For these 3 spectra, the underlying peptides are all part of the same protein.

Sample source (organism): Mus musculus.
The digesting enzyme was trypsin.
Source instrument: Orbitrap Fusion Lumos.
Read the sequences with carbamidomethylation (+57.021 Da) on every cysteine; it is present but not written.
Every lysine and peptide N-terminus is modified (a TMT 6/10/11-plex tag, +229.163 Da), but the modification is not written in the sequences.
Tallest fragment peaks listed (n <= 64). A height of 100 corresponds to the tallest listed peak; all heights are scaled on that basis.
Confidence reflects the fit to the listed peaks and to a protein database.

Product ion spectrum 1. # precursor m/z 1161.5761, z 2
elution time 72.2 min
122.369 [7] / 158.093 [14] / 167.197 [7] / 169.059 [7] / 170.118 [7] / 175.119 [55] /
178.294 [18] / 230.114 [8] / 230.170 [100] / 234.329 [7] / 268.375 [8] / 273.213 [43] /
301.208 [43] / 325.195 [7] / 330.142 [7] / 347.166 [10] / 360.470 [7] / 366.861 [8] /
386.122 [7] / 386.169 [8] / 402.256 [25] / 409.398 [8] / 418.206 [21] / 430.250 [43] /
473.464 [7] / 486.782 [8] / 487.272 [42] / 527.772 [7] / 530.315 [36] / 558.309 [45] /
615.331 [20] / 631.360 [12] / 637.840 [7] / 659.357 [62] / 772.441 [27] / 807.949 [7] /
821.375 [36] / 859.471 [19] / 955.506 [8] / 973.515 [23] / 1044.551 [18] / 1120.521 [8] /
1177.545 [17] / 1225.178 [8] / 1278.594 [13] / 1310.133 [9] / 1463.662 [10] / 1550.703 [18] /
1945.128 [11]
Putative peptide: AEGATLSNATGAVESTSQAGDR [almost certain, 99%]
Peaks accounted for: y1-NH3 158.093, y1 175.119, int GAT 230.114, whole tag 230.170, a1 273.213, b1 301.208, y3-NH3 330.142, y3 347.166, a2 402.256, y4 418.206, b2 430.250, b3 487.272, a4 530.315, b4 558.309, a5 631.360, b5 659.357, b6 772.441, y8 821.375, b7 859.471, b8-H2O 955.506, b8 973.515, b9 1044.551, y11 1120.521, y12 1177.545, y13 1278.594, y15 1463.662, y16 1550.703

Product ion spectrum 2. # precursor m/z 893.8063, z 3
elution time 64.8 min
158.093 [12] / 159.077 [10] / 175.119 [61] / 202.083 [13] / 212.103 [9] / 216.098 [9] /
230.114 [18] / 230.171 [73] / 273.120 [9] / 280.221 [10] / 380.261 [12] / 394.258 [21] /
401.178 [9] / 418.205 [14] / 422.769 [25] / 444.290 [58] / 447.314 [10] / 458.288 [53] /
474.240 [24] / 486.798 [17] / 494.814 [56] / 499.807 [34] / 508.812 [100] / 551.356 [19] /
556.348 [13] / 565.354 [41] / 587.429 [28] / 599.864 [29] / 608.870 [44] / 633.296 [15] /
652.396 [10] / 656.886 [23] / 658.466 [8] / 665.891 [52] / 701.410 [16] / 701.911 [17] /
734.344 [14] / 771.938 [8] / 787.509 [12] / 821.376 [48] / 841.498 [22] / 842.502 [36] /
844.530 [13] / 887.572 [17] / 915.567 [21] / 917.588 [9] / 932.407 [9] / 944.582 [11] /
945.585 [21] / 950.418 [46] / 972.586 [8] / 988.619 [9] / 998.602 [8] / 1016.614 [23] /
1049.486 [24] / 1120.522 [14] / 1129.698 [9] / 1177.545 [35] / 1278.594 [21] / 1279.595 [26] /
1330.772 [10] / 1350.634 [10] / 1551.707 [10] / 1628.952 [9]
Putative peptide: KAEGATLSNATGAVESTSQAGDR [almost certain, 99%]
Peaks accounted for: y1-NH3 158.093, int TG 159.077, y1 175.119, int SN 202.083, int GAT-H2O 212.103, int SQ 216.098, int GAT 230.114, whole tag 230.171, y2-NH3 273.120, b3++ 394.258, y4-NH3 401.178, y4 418.205, b4++ 422.769, b5++ 458.288, b6-H2O++ 499.807, b6++ 508.812, b7-H2O++ 556.348, b7++ 565.354, b1 587.429, b8-H2O++ 599.864, b8++ 608.870, y6 633.296, b9-H2O++ 656.886, b2 658.466, b9++ 665.891, b10++ 701.410, b10++ isotope 701.911, y7 734.344, b12-NH3++ 771.938, b3 787.509, y8 821.376, b4 844.530, a5 887.572, b5 915.567, y9-H2O 932.407, y9 950.418, a6 988.619, b6-H2O 998.602, b6 1016.614, y10 1049.486, y11 1120.522, b7 1129.698, y12 1177.545, y13 1278.594, y13 isotope 1279.595, b9 1330.772

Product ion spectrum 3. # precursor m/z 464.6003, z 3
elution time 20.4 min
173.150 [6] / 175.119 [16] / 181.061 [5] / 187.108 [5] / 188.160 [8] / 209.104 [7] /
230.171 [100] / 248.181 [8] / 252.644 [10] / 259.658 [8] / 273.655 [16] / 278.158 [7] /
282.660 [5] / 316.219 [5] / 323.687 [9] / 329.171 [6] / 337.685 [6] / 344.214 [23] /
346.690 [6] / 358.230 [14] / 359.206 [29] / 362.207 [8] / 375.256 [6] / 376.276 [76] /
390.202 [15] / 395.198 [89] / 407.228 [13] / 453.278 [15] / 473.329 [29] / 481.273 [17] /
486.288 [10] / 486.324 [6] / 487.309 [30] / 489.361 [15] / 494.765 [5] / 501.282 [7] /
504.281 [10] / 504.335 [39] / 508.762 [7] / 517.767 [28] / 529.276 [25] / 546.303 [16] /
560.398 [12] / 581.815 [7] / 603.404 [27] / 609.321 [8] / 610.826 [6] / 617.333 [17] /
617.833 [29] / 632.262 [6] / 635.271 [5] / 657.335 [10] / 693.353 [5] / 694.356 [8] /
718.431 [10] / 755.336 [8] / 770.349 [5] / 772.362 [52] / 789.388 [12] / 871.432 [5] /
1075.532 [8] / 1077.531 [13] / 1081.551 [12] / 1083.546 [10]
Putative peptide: CRQDVQK [almost certain, 99%]
Peaks accounted for: whole tag 230.171, b2++ 273.655, b3-NH3++ 329.171, b3++ 337.685, a1 362.207, y1 376.276, b1 390.202, b4++ 395.198, y2-H2O 486.324, y2-NH3 487.309, y2 504.335, b6++ 508.762, b2-NH3 529.276, b2 546.303, y3 603.404, b3-NH3 657.335, y4 718.431, b4-NH3 772.362, b4 789.388, b5-NH3 871.432

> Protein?
Protein kinase C and casein kinase substrate in neurons protein 1 (Pacsin1, Q61644).

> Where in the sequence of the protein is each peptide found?
CRQDVQK (195-201), KAEGATLSNATGAVESTSQAGDR (319-341), AEGATLSNATGAVESTSQAGDR (320-341).

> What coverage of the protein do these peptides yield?
Out of 441 residues, 30; that is 7%.